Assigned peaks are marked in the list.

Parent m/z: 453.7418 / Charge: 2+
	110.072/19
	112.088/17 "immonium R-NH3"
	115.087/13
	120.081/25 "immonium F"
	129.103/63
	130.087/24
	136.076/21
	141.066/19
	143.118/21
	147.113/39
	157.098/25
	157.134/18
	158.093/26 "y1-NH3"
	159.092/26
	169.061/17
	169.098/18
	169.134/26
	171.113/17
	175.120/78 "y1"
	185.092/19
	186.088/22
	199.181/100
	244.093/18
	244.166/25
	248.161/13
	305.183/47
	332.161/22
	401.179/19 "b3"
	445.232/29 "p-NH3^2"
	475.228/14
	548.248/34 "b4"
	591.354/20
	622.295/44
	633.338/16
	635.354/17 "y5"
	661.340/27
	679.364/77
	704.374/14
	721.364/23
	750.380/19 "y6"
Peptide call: RDEFLAR
Estimated confidence: 99%
Not ruled out: n/a
Formula: C39H63N13O12
Theoretical neutral mass: 905.4719 Da
Backbone bonds with an ion: 5 of 6
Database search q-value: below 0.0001
Protein: 4-aminobutyrate aminotransferase (NCU08998, U9W589)
Species: Neurospora crassa
Residues whose order the peaks leave open: L5-A6

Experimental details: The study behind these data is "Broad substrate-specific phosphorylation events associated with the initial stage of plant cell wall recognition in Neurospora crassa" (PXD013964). Source species: Neurospora crassa. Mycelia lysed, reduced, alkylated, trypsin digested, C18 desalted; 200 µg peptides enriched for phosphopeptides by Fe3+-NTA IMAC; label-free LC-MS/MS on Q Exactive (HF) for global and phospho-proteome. Experimental condition: strain: FGSC 2489; genotype: wild type; medium: Vogel's salts, pre-grown on 2% sucrose; treatment: cellobiose; dose: 0.5%; time: 2 minute. The digesting enzyme was trypsin.